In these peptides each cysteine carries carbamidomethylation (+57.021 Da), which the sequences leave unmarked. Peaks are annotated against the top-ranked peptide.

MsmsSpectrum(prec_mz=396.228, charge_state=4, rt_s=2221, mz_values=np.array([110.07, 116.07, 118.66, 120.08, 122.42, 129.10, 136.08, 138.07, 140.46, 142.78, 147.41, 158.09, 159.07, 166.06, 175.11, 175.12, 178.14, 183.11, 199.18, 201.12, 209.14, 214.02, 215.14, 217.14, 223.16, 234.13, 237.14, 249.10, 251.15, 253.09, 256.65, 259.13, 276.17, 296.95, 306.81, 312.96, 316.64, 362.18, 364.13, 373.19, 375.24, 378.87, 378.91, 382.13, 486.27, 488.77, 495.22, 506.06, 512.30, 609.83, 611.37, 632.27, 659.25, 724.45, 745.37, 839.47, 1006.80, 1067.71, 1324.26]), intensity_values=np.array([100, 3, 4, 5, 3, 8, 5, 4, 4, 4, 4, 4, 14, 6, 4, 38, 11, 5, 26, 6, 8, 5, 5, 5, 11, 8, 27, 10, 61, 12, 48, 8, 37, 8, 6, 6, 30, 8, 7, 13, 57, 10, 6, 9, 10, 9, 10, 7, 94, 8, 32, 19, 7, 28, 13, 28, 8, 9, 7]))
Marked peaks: 175.12 = y1 +R, 276.17 = y2 +T, 375.24 = y3 +V, 512.30 = y4 +H, 256.65 = y4^2, 611.37 = y5 +V, 724.45 = y6 +L, 839.47 = y7 +D, 488.77 = y8^2 +H, 609.83 = y10^2 +LE, 486.27 = b8^2, 158.09 = y1-NH3, 199.18 = a2, 183.11 = int VT-H2O, 201.12 = int VT, 209.14 = int VH-CO, 223.16 = int LH-CO, 237.14 = int VH, 251.15 = int LH, 253.09 = int HD, 495.22 = int LEHD, 110.07 = imm(H)
Peptide call: ILHLEHDLVHVTR
Est. probability: 0.98
PTMs: none
Chemical formula: C71H116N22O19
Bonds covered: 9 of 12
Protein: Major centromere autoantigen B (CENPB, P07199)
Position in protein: 571-583
Observed mass: 1580.883 Da

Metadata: The sample was sourced from Homo sapiens. Fragmented using HCD.